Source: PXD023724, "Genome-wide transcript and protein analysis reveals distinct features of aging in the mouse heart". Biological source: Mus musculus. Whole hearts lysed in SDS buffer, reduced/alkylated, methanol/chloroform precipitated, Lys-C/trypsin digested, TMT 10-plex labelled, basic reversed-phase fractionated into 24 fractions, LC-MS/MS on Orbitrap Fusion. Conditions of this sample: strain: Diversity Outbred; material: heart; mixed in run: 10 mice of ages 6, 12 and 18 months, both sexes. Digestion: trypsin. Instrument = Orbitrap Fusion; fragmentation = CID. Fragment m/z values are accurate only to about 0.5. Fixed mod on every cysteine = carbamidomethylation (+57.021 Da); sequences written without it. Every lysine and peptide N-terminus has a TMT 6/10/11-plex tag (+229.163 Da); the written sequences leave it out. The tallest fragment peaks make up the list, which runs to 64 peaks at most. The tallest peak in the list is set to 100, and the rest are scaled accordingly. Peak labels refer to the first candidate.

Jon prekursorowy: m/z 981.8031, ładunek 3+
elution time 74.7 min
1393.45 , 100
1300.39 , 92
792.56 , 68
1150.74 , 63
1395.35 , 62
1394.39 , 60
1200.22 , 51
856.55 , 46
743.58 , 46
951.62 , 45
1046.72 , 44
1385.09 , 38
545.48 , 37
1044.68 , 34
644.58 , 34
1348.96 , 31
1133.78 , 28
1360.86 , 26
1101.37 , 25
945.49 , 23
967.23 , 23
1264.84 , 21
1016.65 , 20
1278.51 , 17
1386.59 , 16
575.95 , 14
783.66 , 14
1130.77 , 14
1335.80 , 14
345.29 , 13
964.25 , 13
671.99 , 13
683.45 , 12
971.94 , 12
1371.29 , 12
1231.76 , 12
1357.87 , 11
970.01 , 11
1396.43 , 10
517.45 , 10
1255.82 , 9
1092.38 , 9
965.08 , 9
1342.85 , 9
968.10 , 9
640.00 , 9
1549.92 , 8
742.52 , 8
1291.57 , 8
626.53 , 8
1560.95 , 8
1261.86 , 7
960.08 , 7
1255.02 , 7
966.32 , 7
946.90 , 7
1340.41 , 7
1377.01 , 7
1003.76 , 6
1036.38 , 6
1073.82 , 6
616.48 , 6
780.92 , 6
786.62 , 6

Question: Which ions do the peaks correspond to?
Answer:
1150.74	y9
575.95	y9 2+
640.00	y10 2+ +Q
683.45	y11 2+ +S
792.56	y13 2+ +SM
1044.68	y18 2+
1101.37	y19 2+ +L
1200.22	y21 2+ +VV
1264.84	y22 2+ +E
1300.39	y23 2+ +A
345.29	b1 +D
545.48	b3 +AE
644.58	b4 +V
743.58	b5 +V
856.55	b6 +L
1016.65	b7 +C
1073.82	b8 +G
1130.77	b9 +G
1231.76	b10 +T
1360.86	b11 +E
1335.80	b22 2+
1385.09	b23 2+ +V
786.62	y6-NH3
1133.78	y9-NH3
1261.86	y10-NH3
783.66	y13-H2O 2+
1092.38	y19-H2O 2+
1255.82	y22-H2O 2+
1342.85	b11-H2O
1560.95	b13-H2O
780.92	b13-H2O 2+
517.45	a3
1278.51	b21 2+ or y10

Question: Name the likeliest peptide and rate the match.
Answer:
1) DAEVVLCGGTESMSQSPYCVRNVR (confidence 99%)

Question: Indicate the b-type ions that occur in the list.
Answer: b1, b3, b4, b5, b6, b7, b8, b9, b10, b11, b22 and b23.

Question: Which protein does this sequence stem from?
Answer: 3-ketoacyl-CoA thiolase, mitochondrial (Acaa2, Q8BWT1), residues 110 to 133.

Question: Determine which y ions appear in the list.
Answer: y9, y10, y11, y13, y18, y19, y21, y22 and y23.

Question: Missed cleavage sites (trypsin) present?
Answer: It contains 1, located after R21.